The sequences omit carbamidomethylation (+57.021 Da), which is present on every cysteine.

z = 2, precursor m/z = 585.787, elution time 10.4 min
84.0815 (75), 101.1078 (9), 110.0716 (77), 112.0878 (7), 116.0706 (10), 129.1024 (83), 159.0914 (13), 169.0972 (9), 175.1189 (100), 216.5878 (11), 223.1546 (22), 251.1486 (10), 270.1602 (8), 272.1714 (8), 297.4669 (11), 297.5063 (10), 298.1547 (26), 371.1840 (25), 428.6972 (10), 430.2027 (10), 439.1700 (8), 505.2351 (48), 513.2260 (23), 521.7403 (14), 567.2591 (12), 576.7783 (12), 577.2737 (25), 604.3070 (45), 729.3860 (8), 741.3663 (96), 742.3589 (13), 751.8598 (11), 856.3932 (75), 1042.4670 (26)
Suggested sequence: KWDHVSQDR
Confidence in the match: confident, 99%
Not ruled out: none close
Share of listed intensity explained: 78%; Bonds covered: 6 of 8; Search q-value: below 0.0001; Source protein: P-loop ATPase (FRAAL0809, Q0RSI4); Protein positions: 42-50
Ion assignments:
Imm-K-NH3	84.0815
a(1)	101.1078
Imm-H	110.0716
Imm-R-NH3	112.0878
Imm-W	159.0914
y(1)	175.1189
b(2)-NH3	298.1547
y(6)^2	371.1840
y(7)^2	428.6972
b(3)	430.2027
int. WDH	439.1700
y(4)	505.2351
y(8)-NH3^2	513.2260
y(8)^2	521.7403
b(4)	567.2591
precursor-H2O^2	576.7783
precursor-NH3^2	577.2737
y(5)	604.3070
y(6)	741.3663
y(7)	856.3932
y(8)	1042.4670

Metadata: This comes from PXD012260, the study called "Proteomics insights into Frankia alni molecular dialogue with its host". The sample was prepared from Frankia alni ACN14a. Enzyme used for proteolysis: trypsin. The instrument used was Q Exactive.